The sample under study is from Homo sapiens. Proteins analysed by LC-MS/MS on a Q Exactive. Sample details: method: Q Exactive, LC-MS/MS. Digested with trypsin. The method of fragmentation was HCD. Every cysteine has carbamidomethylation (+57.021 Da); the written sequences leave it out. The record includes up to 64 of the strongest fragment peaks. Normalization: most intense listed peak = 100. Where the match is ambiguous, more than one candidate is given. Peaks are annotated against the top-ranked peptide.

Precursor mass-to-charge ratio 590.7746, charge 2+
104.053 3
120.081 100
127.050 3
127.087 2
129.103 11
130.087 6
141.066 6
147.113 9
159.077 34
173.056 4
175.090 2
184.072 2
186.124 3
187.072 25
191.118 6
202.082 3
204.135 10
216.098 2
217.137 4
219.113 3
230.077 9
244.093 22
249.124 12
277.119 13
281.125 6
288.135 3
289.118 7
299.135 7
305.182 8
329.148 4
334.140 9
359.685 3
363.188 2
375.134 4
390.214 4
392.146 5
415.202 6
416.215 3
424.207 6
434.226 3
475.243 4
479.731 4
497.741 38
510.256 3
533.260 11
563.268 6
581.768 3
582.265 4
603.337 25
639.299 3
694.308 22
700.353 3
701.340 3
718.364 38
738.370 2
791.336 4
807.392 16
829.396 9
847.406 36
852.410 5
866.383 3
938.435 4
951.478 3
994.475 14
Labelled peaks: y1 +K 147.113; y2 +G 204.135; y3 +W 390.214; y5 +GR 603.337; y6 +N[+0.9840] 718.364; y6(2+) 359.685; y7 +E 847.406; y7(2+) 424.207; y8 +F 994.475; y8(2+) 497.741; y9(2+) +A 533.260; b2 +DA 187.072; b3 +F 334.140; b7 791.336; y1-H2O 129.103; y1-NH3 130.087; y2-H2O 186.124; y6-NH3 701.340; y7-H2O 829.396; y7-H2O(2+) 415.202; a2 159.077; precursor-H2O(2+) 581.768; precursor-NH3(2+) 582.265; internal-N[+0.9840]G 173.056; internal-AF-CO 191.118; internal-AF 219.113; internal-FE-CO 249.124; internal-FE 277.119; internal-FEN[+0.9840] 392.146; immonium F 120.081
Peptide matches:
1. DAFEN[+0.9840]GRWGK - near certain
Mass error: +3.2 ppm
Bond coverage: 8 of 9
Organism: Homo sapiens
Residues whose order the peaks leave open: G6-R7